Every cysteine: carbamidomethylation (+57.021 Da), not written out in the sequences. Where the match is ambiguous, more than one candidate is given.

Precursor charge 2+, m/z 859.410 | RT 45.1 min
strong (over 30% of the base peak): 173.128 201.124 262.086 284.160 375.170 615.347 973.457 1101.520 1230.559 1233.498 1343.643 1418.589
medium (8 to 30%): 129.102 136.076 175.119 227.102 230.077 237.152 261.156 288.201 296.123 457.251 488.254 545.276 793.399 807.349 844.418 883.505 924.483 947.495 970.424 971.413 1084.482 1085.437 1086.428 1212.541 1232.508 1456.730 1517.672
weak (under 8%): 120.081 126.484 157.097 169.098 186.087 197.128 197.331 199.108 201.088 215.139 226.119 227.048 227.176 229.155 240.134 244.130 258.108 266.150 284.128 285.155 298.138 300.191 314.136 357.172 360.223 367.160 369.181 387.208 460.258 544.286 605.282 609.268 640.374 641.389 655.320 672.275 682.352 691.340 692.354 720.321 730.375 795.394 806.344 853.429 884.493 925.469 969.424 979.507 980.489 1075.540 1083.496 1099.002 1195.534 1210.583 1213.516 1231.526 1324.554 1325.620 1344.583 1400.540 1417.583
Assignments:
175.119  y1 +R
288.201  y2 +L
615.347  y5 +PTQ[+0.9840]
730.375  y6 +D
844.418  y7 +N
973.457  y8 +E
1101.520  y9 +Q
1230.559  y10 +E
1343.643  y11 +L
1456.730  y12 +L
262.086  b2 +TC
375.170  b3 +L
488.254  b4 +L
1084.482  y9-NH3
1212.541  y10-H2O
970.424  b8-H2O
971.413  b8-NH3
460.258  a4
199.108  PT internal
227.176  LL internal
230.077  ND internal
258.108  EQ internal
296.123  DPT-H2O internal
314.136  DPT internal
387.208  CLL internal
Best hit: TCLLEQENDPTQ[+0.9840]LR 95%
Chemical formula: C70H116N20O28S
Calculated mass: 1716.7989 Da
Source protein: Biotin carboxylase (SMACR_09567, A0A8S8ZG96)
Position in protein: 683-696
Taxon: Sordaria macrospora
Precursor neutral mass: 1716.805 Da
Order not shown by the fragments: T1-C2, P10-Q12

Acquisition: Sample species: Sordaria macrospora. Protein cleavage by trypsin.